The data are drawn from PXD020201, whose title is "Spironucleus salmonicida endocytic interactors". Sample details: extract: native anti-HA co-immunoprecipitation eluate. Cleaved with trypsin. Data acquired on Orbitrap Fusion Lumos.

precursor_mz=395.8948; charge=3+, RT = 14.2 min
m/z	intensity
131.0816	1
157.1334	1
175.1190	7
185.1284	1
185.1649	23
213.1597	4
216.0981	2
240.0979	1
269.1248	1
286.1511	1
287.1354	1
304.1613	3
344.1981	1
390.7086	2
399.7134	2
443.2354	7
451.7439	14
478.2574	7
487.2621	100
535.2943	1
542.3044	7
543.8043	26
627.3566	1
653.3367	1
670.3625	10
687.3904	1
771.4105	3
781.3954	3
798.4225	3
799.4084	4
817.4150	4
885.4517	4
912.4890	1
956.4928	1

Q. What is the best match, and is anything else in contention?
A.
1. VIASQQVRER: high

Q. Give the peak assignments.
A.
y1 175.1190
y2 304.1613
y5 687.3904
y5²⁺ 344.1981
y7²⁺ 451.7439
y8²⁺ 487.2621
y9²⁺ 543.8043
b2 213.1597
y2-H2O 286.1511
y2-NH3 287.1354
y3-NH3 443.2354
y4-NH3 542.3044
y5-NH3 670.3625
y6-NH3 798.4225
y6-NH3²⁺ 399.7134
y7-NH3 885.4517
y8-NH3 956.4928
y8-H2O²⁺ 478.2574
y9-NH3²⁺ 535.2943
a2 185.1649
int. IA-CO 157.1334
int. IA 185.1284
int. SQ 216.0981

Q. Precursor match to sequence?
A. Expected m/z 395.8948; deviation 0.0 ppm.

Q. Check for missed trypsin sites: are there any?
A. Yes, 1; the enzyme did not cut after R8.

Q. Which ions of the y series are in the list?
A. y1, y2, y5, y7, y8 and y9.